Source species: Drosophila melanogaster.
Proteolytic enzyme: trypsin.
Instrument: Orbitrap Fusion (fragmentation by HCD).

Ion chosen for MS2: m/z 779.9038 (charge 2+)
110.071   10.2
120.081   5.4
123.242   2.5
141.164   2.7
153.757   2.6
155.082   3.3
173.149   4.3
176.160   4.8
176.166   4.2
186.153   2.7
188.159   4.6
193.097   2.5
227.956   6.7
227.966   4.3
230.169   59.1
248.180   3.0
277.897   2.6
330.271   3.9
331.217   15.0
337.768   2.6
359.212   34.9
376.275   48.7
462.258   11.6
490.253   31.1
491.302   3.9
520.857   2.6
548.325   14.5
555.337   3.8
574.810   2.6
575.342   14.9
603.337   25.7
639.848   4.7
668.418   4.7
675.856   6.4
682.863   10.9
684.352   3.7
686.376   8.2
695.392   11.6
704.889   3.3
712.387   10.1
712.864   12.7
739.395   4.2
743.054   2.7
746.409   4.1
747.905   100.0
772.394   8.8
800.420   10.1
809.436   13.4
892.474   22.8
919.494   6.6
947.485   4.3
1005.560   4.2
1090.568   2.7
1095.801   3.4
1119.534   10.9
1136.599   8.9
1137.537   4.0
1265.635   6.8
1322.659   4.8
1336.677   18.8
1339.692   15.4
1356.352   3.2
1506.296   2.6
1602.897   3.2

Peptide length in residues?
Residues: 9.

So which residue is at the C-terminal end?
Lysine (K).

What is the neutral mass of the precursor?
That works out to 1557.793 Da: (m/z − 1.00728) × 2.

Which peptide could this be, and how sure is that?
1) (tmt)-EMLM(ox)NFGDK(tmt) (99%)

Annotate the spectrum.
376.275 y1 +K(tmt), 491.302 y2 +D, 548.325 y3 +G, 695.392 y4 +F, 809.436 y5 +N, 359.212 b1 +(tmt)-E, 490.253 b2 +M, 603.337 b3 +L, 892.474 y6-CH4SO, 1005.560 y7-CH4SO, 1136.599 y8-CH4SO, 686.376 b4-CH4SO, 800.420 b5-CH4SO, 947.485 b6-CH4SO, 1119.534 b8-CH4SO, 331.217 a1, 462.258 a2, 575.342 a3, 747.905 parent-CH4SO^2+, 120.081 Imm-F, 230.169 cleaved tag

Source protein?
Myosin regulatory light chain 2 (Mlc2, P18432), residues 172 to 180 (other genes whose proteins hold it: 1).

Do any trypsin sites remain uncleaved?
Zero missed sites.